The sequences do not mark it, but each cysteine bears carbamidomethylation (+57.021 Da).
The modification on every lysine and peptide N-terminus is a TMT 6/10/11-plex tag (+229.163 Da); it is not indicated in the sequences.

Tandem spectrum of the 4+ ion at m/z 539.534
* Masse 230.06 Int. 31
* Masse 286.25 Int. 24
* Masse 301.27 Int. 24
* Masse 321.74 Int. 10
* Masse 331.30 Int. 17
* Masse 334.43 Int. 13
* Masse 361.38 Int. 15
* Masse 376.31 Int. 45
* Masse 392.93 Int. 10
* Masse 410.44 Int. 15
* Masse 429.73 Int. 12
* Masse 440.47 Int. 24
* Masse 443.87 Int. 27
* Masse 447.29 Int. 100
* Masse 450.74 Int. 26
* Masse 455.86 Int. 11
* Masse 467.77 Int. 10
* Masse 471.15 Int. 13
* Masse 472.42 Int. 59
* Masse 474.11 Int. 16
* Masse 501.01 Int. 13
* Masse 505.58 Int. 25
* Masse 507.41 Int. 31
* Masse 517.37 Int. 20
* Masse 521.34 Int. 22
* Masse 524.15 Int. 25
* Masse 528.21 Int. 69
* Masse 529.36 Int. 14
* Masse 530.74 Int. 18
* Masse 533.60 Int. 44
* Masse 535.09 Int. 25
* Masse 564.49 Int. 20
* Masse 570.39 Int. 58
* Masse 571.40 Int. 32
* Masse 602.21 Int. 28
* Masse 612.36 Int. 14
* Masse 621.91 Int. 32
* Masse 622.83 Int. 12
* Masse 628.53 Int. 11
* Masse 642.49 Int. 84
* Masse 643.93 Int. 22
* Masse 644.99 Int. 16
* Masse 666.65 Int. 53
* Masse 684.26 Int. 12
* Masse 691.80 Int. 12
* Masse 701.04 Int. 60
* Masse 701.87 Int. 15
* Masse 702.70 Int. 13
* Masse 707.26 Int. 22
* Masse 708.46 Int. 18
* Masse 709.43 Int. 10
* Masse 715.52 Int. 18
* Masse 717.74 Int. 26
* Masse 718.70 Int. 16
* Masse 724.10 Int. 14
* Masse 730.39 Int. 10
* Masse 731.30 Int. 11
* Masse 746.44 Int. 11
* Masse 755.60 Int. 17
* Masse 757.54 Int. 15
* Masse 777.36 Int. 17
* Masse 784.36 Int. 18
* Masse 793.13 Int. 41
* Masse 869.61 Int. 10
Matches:
1. NQVALNPQNTVFDAK with a calcium ion in place of two protons (+37.947 Da); the site is not settled, probability 90%
Observed mass: 2154.107 Da
Peaks accounted for:
mz,ion
376.31,y1+
447.29,y2+
472.42,b2+
642.49,b4+
643.93,y9++
701.04,y10++
730.39,y4-NH3+
755.60,b5+
757.54,y11++
793.13,y12++
869.61,b6+

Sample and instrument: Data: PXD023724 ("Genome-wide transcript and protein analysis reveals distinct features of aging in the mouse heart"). The biological source of the sample is Mus musculus. Cross-sectional aging study of hearts from genetically diverse Diversity Outbred mice at 6, 12 and 18 months of age, combining transcriptome and TMT proteome data to find age-related changes and genetic loci modulating them. Ten mice of mixed age and sex were labelled per TMT 10-plex batch, and each batch was fractionated. Sample details: strain: Diversity Outbred; material: heart; mixed in run: 10 mice of ages 6, 12 and 18 months, both sexes. The digesting enzyme was trypsin. Spectra from Orbitrap Fusion, fragmentation method CID. The fragment scans are low resolution (about ±0.5 m/z).